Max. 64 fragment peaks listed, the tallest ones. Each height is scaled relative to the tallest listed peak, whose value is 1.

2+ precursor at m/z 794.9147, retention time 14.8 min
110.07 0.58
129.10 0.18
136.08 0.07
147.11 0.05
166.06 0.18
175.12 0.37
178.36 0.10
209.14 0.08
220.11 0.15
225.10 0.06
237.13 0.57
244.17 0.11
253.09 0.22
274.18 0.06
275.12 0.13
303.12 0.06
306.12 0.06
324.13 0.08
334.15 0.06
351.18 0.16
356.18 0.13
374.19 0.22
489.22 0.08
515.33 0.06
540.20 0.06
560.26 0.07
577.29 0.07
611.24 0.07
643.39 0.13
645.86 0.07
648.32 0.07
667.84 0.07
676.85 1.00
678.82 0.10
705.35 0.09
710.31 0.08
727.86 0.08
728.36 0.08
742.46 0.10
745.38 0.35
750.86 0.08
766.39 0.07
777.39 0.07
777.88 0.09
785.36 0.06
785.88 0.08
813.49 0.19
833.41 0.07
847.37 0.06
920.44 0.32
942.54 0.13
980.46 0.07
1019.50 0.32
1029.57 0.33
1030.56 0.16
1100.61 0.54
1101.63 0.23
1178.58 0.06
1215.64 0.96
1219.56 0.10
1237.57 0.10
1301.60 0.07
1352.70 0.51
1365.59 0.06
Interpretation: VHHDASEAVQAAVVR
Estimated probability: 99%
Modifications: none | Calculated mass: 1587.8118 Da | Mass error: +1.9 ppm | Matched intensity: 64% | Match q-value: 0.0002 | From protein: DNA-binding protein inhibitor Id-2-related protein (VC_1696, Q9KRE6) | Organism: Vibrio cholerae
Annotation:
110.07: Imm-H
175.12: y1
209.14: a2
225.10: internal-HD-CO
237.13: b2
253.09: internal-HD
274.18: y2
275.12: internal-HH
324.13: internal-HDA
356.18: b3-H2O
374.19: b3
489.22: b4
515.33: y5
560.26: b5
643.39: y6
667.84: y13-H2O 2+
676.85: y13 2+
742.46: y7
745.38: y14 2+
813.49: y8
847.37: b8
942.54: y9
1029.57: y10
1100.61: y11
1215.64: y12
1352.70: y13

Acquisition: Taxonomy: Vibrio cholerae O1 biovar El Tor str. N16961. Sample conditions: strain: N16961; material: membrane fraction; fraction: gel band 10. Enzyme used for proteolysis: trypsin. The mass spectrometer was Orbitrap Fusion Lumos.